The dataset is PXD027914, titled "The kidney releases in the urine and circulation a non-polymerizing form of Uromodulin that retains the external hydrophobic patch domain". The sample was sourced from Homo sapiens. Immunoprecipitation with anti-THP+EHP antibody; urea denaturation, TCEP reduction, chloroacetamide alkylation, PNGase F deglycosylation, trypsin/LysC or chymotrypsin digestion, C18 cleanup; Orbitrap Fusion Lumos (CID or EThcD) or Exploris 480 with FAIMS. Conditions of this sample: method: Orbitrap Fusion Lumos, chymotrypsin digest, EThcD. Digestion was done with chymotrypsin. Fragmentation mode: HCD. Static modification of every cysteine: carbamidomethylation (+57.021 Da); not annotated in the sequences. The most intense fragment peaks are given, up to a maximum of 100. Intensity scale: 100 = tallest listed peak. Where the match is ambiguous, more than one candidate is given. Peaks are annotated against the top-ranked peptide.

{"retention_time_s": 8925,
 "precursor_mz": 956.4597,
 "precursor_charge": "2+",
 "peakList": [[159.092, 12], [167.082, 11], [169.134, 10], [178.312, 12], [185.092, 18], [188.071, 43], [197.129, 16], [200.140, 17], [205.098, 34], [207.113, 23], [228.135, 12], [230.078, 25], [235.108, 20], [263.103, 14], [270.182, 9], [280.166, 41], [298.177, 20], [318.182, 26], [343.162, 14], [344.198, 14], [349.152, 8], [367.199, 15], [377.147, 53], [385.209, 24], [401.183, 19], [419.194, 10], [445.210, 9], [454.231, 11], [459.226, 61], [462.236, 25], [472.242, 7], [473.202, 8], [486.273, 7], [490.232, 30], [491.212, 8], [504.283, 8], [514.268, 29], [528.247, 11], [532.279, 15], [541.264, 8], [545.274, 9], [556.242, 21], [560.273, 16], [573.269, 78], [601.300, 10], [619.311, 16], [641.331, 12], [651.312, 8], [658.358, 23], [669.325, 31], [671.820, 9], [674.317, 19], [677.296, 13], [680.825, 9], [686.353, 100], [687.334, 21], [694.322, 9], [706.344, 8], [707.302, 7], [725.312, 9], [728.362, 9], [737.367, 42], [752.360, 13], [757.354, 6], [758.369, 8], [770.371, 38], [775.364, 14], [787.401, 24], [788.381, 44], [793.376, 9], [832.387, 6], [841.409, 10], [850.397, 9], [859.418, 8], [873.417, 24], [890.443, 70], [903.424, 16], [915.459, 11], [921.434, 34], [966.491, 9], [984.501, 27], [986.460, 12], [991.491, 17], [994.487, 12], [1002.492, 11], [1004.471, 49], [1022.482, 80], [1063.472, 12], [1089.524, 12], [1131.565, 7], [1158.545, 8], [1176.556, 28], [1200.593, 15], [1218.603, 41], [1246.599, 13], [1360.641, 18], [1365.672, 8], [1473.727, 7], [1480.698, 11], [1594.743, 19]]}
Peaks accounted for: 205.098 y1 | 318.182 y2 | 694.322 y5 | 890.443 y7 | 991.491 y8 | 235.108 b2 | 419.194 b4 | 532.279 b5 | 619.311 b6 | 706.344 b7 | 793.376 b8 | 850.397 b9 | 921.434 b10 | 1022.482 b11 | 1218.603 b13 | 1365.672 b14 | 1480.698 b15 | 1594.743 b16 | 677.296 y5-NH3 | 873.417 y7-NH3 | 401.183 b4-H2O | 514.268 b5-H2O | 601.300 b6-H2O | 775.364 b8-H2O | 832.387 b9-H2O | 903.424 b10-H2O | 1004.471 b11-H2O | 1200.593 b13-H2O | 207.113 a2 | 504.283 a5 | 994.487 a11 | 280.166 internal PSI-H2O | 298.177 internal PSI | 343.162 internal DNI | 344.198 internal PVF | 377.147 internal FDN | 385.209 internal PSIS | 459.226 internal PVFD | 472.242 internal PSISS | 490.232 internal FDNI | 573.269 internal PVFDN | 686.353 internal PVFDNI | 159.092 immonium W
Candidate: AYPSISSSGATPVFDNIW (firm)
Molecular formula: C88H126N20O28
Error: -0.1 ppm
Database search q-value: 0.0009
Order taken from the database: A1-Y2, P3-S4, P12-V13